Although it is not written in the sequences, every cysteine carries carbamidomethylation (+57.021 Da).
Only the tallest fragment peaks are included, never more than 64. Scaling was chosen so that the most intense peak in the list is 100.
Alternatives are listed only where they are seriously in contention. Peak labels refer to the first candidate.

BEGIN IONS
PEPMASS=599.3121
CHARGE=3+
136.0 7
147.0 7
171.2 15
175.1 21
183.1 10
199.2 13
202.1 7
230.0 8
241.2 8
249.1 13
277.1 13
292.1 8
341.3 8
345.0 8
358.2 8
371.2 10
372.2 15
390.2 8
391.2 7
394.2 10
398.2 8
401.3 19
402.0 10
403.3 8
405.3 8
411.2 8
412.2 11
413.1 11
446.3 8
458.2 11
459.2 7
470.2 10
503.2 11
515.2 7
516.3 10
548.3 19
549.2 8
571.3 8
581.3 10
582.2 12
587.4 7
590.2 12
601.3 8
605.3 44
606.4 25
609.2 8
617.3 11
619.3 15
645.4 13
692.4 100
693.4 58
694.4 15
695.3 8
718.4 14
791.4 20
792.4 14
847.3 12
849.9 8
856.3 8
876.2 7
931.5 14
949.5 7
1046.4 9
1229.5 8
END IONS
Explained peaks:
* 175.1 = y1
* 401.3 = y3
* 548.3 = y4
* 605.3 = y5
* 692.4 = y6
* 791.4 = y7
* 949.5 = y9
* 590.2 = y11^2
* 277.1 = b2
* 390.2 = b3
* 503.2 = b4
* 617.3 = b5
* 847.3 = b7
* 931.5 = y9-H2O
* 581.3 = y11-H2O^2
* 372.2 = b3-H2O
* 249.1 = a2
* 549.2 = y4 isotope
* 693.4 = y6 isotope
Interpretation: EFLLNDDGTVSGFLIR
Estimated confidence: confident
Modifications: none | Monoisotopic mass: 1794.9152 Da | Share of listed intensity explained: 48% | Cleavages seen: 11 of 15 | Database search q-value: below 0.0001 | From protein: Phytoene dehydrogenase (Tery_4011, Q10XJ3) | Species: Trichodesmium erythraeum | Observed mass: 1794.914 Da | Order not fixed by the main ion series: E1-F2, G8-T9

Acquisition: The sample was obtained from Trichodesmium erythraeum IMS101. The sample: strain: IMS101. Protein digestion was performed with trypsin. The mass spectrometer was Orbitrap Fusion. Expect fragment mass errors of up to 0.5 m/z.